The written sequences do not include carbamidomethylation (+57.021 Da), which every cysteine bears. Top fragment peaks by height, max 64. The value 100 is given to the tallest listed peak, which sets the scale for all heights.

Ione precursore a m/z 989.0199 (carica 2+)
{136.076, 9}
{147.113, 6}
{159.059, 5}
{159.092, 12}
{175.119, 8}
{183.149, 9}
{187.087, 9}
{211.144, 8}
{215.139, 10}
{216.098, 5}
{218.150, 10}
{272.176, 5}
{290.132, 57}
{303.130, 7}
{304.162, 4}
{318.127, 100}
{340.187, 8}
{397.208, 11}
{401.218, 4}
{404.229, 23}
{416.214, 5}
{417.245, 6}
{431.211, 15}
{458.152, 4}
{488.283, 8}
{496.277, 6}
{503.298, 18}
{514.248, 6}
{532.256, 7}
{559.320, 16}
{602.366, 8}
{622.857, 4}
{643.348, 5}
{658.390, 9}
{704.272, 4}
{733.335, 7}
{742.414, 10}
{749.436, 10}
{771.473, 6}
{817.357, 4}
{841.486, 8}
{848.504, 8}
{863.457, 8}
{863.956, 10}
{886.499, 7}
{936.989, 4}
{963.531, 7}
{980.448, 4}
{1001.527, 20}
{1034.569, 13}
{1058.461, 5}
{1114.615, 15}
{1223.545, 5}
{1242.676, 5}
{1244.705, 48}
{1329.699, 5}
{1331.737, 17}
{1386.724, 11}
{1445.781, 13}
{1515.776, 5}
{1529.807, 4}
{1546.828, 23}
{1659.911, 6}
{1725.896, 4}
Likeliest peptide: MWITNSPIADVFVVWAK
Estimated confidence: confident, 99%
Matched intensity: 68%
Cleavages seen: 14 of 16
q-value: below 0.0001
Order not fixed by the main ion series: M1-W2, P7-I8
Annotation:
318.127	b2
290.132	a2
1244.705	y11
404.229	y3
1546.828	y14
503.298	y4
1331.737	y12
431.211	b3
1445.781	y13
1034.569	y9
159.092	Imm-W
397.208	internal PIAD
215.139	internal IT
218.150	y2
749.436	y6
183.149	internal PI-CO
602.366	y5
211.144	internal PI
848.504	y7
303.130	internal TNS
733.335	b6
963.531	y8
532.256	b4
496.277	internal PIADV
1659.911	y15
514.248	b4-H2O
147.113	y1
643.348	internal PIADVF
416.214	internal ITNS
216.098	internal TN
401.218	internal WIT
1529.807	y14-NH3
622.857	y11(2+)

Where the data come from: Source species: Cupriavidus necator H16. Sample conditions: strain: H16 (DSM 428); genome: GCA_000009285.2; material: whole cells; setting: chemostat steady state; medium: minimal medium, ammonium limitation (fructose carbon source); dilution rate: 0.25 per hour. For digestion, trypsin was used. Instrument: Q Exactive HF, HCD.